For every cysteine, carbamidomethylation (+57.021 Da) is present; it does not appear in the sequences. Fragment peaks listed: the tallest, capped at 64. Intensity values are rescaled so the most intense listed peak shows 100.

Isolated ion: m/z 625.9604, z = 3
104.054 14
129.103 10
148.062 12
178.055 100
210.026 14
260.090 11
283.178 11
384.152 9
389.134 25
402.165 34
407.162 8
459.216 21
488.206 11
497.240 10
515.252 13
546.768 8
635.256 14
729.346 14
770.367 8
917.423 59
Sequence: SGDAAIVDMVPGKPMCVE (strong)
Modifications: only the fixed ones
Elemental formula: C78H130N20O27S3
Calculated monoisotopic mass: 1874.8576 Da
Explained intensity: 65%
Bonds covered: 8 of 17
Organism: Mus musculus
Observed mass: 1874.859 Da
Residues whose order the peaks leave open: S1-D3, V7-D8, M9-V10, P11-K13, P14-M15, C16-V17
Peak labels: 148.062 [y1], 407.162 [y3], 635.256 [y5], 917.423 [y8], 459.216 [y8²⁺], 260.090 [b3], 402.165 [b5], 515.252 [b6], 729.346 [b8], 384.152 [b5-H2O], 497.240 [b6-H2O], 283.178 [int. PGK], 389.134 [int. PMC], 488.206 [int. PMCV], 104.054 [Imm-M]

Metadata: The sample comes from Mus musculus. Sample conditions: strain: mouse embryonic fibroblasts, K-Ras G12V; material: cells; extract: Hsc70 co-immunoprecipitation. Cleavage enzyme: trypsin. Spectra were acquired on Q Exactive.